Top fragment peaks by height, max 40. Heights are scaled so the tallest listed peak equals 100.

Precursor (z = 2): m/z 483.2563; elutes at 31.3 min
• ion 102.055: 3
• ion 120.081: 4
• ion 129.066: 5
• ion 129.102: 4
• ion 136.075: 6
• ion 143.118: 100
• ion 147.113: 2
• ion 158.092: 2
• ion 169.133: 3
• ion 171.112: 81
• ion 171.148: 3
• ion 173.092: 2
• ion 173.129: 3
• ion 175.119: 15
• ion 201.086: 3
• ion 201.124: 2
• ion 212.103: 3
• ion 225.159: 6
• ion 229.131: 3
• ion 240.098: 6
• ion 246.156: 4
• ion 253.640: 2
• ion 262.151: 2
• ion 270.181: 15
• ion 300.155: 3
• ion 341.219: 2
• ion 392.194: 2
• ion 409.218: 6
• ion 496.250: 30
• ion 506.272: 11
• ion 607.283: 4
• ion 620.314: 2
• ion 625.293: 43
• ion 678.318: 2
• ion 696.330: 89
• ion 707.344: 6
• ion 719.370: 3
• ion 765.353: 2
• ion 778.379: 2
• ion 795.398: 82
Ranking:
* AVVAESYAR [confident, 99%]
Formula: C42H68N12O14
Precursor mass error: +0.3 ppm
Matched intensity: 88%
Cleavages seen: 7 of 8
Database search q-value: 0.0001
Species: Marchantia polymorpha
Measured neutral mass: 964.498 Da
Order taken from the database: A1-V2
Ion assignments: a_2 (143.118) | y_6 (696.330) | y_7 (795.398) | b_2 (171.112) | y_5 (625.293) | y_4 (496.250) | b_3 (270.181) | y_1 (175.119) | y_3 (409.218) | Imm-Y (136.075) | y_5-H2O (607.283) | y_2 (246.156) | Imm-E (102.055) | y_2-NH3 (229.131) | internal VAE (300.155) | internal AE (201.086) | y_6-H2O (678.318) | b_4 (341.219) | y_3-NH3 (392.194) | y_1-NH3 (158.092) | y_7-NH3 (778.379) | internal AE-CO (173.092)

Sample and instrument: The sample material stems from Marchantia polymorpha. Sample details: run type: fraction series; material: thallus with rhizoids; pooled conditions: Tak-1, Tak-2, Mpfer-1, Mpmri-1; extract: strong cation exchange fractionation; fraction: SCX fraction 6. The digestion used trypsin. Instrument: Q Exactive Plus; fragmentation: HCD.